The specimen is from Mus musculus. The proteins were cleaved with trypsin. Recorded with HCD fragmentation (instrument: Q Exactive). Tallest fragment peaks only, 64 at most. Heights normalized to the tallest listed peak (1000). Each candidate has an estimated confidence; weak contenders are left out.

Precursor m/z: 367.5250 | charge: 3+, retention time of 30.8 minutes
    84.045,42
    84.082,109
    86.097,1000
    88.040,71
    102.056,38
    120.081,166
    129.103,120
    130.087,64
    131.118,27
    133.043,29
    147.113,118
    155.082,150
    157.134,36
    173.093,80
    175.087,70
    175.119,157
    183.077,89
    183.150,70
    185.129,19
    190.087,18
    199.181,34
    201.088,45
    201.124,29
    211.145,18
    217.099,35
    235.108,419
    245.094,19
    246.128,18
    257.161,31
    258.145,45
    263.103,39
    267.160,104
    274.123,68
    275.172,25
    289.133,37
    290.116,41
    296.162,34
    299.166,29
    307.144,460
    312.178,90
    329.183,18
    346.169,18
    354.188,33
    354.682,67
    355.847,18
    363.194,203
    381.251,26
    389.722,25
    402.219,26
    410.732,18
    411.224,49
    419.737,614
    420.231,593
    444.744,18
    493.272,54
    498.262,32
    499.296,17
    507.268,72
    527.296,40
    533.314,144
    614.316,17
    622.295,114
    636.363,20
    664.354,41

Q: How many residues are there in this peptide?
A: 8 residues in total.

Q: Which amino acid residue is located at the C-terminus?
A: Arginine, R.

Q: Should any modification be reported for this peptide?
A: No reportable modification.

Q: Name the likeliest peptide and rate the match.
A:
1. DFLQREHR [0.99]

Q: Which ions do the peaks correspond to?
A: 84.045 imm(E-H2O); 86.097 imm(L/I); 88.040 a1+; 102.056 imm(E); 120.081 imm(F); 175.119 y1+; 235.108 a2+; 245.094 b2-H2O+; 263.103 b2+; 299.166 y4++; 312.178 y2+; 329.183 y7+++; 354.188 y5-H2O++; 354.682 y5-NH3++; 363.194 y5++; 410.732 y6-H2O++; 411.224 y6-NH3++; 419.737 y6++; 493.272 y7++; 527.296 internal-LQRE